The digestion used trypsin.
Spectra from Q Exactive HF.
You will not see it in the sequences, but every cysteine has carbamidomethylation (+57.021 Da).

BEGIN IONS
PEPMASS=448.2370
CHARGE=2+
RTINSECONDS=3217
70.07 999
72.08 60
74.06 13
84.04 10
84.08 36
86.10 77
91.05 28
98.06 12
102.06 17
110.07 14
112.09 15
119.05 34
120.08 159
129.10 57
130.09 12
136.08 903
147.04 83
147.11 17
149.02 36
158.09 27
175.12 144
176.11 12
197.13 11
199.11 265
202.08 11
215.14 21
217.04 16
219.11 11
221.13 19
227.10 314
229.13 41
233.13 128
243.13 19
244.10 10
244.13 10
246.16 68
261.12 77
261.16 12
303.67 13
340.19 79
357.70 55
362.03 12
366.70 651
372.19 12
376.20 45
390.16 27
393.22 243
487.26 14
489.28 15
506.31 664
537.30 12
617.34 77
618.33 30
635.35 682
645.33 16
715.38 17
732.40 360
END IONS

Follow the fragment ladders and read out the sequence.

Precursor: m/z 448.2370; charge: 2+; neutral mass: 894.459 Da.

With water plus a proton (19.018) as the starting point, the y ladder from the C-terminus reads:
y1 175.12: +156.10 = R
y2 246.16: +71.04 = A
y3 393.22: +147.06 = F
y4 506.31: +113.09 = L/I
y5 635.35: +129.04 = E
y6 732.40: +97.05 = P
Last y -> MH+ (whole peptide): 163.07 = Y

matched_peptide = YPELFAR; calculated_mass = 894.460 Da. Note that the steps do not separate L from I.

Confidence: 99%
Labelled peaks: 70.07 is immonium P; 84.04 is immonium E-H2O; 86.10 is immonium L/I; 102.06 is immonium E; 112.09 is immonium R-NH3; 120.08 is immonium F; 136.08 is immonium Y; 158.09 is y1-NH3; 175.12 is y1; 199.11 is int. PE-CO; 215.14 is int. EL-CO; 219.11 is int. FA; 227.10 is int. PE; 229.13 is y2-NH3; 233.13 is a2; 243.13 is int. EL; 246.16 is y2; 261.12 is b2; 261.16 is int. LF; 340.19 is int. PEL; 357.70 is y6-H2O++; 366.70 is y6++; 376.20 is y3-NH3; 393.22 is y3; 489.28 is y4-NH3; 506.31 is y4; 617.34 is y5-H2O; 635.35 is y5; 715.38 is y6-NH3; 732.40 is y6